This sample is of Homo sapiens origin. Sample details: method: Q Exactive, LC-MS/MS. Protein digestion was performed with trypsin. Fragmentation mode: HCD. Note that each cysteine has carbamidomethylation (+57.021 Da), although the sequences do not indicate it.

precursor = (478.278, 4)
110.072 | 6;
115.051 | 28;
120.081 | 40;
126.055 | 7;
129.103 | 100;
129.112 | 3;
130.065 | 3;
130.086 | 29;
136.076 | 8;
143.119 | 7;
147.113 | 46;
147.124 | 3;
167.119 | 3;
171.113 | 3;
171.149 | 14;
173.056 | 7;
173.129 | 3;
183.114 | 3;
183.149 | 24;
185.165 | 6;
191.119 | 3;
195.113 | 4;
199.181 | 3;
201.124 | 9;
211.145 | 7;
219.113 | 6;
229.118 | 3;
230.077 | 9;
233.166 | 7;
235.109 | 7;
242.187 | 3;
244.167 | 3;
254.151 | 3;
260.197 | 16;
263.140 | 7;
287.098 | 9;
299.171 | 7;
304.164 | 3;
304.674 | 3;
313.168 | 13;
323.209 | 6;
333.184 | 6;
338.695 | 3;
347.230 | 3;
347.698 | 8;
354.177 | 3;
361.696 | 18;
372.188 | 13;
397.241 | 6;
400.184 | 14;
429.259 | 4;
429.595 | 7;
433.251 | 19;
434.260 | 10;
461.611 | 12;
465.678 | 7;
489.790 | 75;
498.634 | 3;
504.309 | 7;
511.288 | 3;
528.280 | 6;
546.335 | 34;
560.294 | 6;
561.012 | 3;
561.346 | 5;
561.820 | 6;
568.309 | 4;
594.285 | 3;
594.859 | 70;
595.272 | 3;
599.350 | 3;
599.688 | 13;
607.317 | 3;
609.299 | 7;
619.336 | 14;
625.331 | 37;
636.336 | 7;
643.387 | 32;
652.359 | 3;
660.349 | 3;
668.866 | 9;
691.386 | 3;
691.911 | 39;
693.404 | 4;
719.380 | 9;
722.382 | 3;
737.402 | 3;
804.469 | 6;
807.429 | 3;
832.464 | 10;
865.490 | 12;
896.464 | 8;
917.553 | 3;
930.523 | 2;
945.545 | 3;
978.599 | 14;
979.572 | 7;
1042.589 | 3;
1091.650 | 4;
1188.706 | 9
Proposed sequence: GGDGIKPPPIIGRFGTSLK (99%)
Modified residues: none
Molecular formula: C87H144N24O24
Calculated monoisotopic mass: 1909.0785 Da
Share of listed intensity explained: 72%
From protein: Obg-like ATPase 1 (OLA1, Q9NTK5)
Organism: Homo sapiens
Observed mass: 1909.083 Da
Stretches of unproven order: G12-R13, F14-T16
Explained peaks: 129.103 -> y1-H2O, 489.790 -> y9 2+, 594.859 -> y11 2+, 147.113 -> y1, 120.081 -> Imm-F, 691.911 -> y13 2+, 625.331 -> b7, 546.335 -> y10 2+, 643.387 -> y12 2+, 130.086 -> y1-NH3, 115.051 -> b2, 183.149 -> int. PI-CO, 433.251 -> y8 2+, 361.696 -> b8 2+, 260.197 -> y2, 400.184 -> b5, 372.188 -> a5, 313.168 -> b7 2+, 461.611 -> y13 3+, 865.490 -> y8, 1188.706 -> y11, 230.077 -> b3, 201.124 -> int. SL, 287.098 -> b4, 504.309 -> y14 3+, 143.119 -> int. GI-CO, 211.145 -> int. PI, 173.056 -> int. GD, 528.280 -> b6, 323.209 -> int. KPP, 561.346 -> y16 3+ isotope, 195.113 -> int. PP, 1091.650 -> y10, 429.259 -> y12 3+, 722.382 -> b8, 129.112 -> Imm-R, 347.230 -> y3, 652.359 -> y6, 599.350 -> y17 3+, 171.113 -> int. GI, 561.012 -> y16 3+, 242.187 -> y2-H2O, 304.164 -> b7-H2O 2+, 173.129 -> int. SL-CO, 183.114 -> int. SL-H2O, 167.119 -> int. PP-CO, 607.317 -> b7-H2O